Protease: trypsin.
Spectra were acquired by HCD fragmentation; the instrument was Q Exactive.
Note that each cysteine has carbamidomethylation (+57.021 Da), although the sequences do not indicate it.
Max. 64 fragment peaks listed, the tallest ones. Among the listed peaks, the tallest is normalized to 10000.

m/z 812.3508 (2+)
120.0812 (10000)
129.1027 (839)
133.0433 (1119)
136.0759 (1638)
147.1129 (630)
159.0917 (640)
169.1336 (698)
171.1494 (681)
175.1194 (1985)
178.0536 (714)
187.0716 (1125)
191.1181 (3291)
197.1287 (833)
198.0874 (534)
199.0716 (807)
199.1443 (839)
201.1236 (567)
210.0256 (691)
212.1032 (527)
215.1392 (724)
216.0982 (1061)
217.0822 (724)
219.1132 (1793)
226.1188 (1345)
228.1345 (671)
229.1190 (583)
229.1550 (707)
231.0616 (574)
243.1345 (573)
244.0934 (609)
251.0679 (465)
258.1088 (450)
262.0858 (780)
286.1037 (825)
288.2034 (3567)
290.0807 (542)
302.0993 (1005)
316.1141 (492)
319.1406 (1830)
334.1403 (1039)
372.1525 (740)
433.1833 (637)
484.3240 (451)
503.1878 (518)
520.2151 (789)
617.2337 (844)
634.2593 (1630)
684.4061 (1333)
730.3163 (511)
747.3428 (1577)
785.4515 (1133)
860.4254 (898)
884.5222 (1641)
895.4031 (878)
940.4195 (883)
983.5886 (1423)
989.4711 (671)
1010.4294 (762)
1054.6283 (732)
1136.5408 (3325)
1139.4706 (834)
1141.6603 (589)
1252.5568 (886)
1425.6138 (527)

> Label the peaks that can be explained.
{"immonium F": 120.0812, "immonium Y": 136.0759, "a2": 191.1181, "b2": 219.1132, "int. ADD": 302.0993, "int. GEE": 316.1141, "y2": 319.1406, "b3": 334.1403, "y3": 433.1833, "y4-NH3": 503.1878, "y4": 520.2151, "y5-NH3": 617.2337, "y5": 634.2593, "y6-NH3": 730.3163, "y6": 747.3428, "y7": 860.4254, "y8": 989.4711}

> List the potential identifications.
FADDGEELLNSNHY
Match confidence: secure

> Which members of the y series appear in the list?
y2, y3, y4, y5, y6, y7 and y8.

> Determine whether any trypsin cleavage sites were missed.
There are none.